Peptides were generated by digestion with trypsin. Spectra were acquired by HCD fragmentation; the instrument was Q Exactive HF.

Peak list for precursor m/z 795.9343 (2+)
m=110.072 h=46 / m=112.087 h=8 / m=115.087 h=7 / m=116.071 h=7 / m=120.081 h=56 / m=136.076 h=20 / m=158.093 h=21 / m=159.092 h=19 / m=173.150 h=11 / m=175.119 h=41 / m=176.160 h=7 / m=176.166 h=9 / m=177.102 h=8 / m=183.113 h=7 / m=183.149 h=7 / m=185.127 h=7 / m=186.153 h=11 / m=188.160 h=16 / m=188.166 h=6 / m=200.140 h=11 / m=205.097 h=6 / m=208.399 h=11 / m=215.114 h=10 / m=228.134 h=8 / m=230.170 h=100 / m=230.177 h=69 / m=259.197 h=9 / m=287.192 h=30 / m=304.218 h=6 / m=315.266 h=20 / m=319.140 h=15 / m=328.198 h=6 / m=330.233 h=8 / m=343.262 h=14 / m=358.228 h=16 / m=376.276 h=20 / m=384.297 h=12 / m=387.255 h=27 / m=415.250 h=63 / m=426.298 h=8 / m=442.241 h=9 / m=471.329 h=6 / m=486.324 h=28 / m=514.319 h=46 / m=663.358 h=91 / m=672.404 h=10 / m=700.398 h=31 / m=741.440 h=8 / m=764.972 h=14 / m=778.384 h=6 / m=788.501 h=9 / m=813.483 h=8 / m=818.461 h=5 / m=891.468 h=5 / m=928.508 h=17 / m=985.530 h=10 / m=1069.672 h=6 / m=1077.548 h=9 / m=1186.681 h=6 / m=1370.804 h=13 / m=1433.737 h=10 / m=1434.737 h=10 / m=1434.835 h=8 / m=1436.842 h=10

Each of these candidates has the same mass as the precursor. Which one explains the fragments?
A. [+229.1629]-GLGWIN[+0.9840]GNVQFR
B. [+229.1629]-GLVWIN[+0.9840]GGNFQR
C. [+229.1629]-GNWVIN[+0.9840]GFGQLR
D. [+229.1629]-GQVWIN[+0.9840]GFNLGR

Answer: D

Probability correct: 99%
Assigned peaks:
  175.119 y1 +R
  663.358 y6
  778.384 y7 +N[+0.9840]
  891.468 y8 +I
  1077.548 y9 +W
  287.192 b1 +[+229.1629]-G
  415.250 b2 +Q
  514.319 b3 +V
  700.398 b4 +W
  813.483 b5 +I
  928.508 b6 +N[+0.9840]
  985.530 b7 +G
  158.093 y1-NH3
  215.114 y2-NH3
  328.198 y3-NH3
  442.241 y4-NH3
  259.197 a1
  387.255 a2
  486.324 a3
  672.404 a4
  177.102 internal-GF-CO
  200.140 internal-QV-CO
  205.097 internal-GF
  228.134 internal-QV
  319.140 internal-GFN
  112.087 immonium R-NH3
  120.081 immonium F
  159.092 immonium W
  230.170 whole tag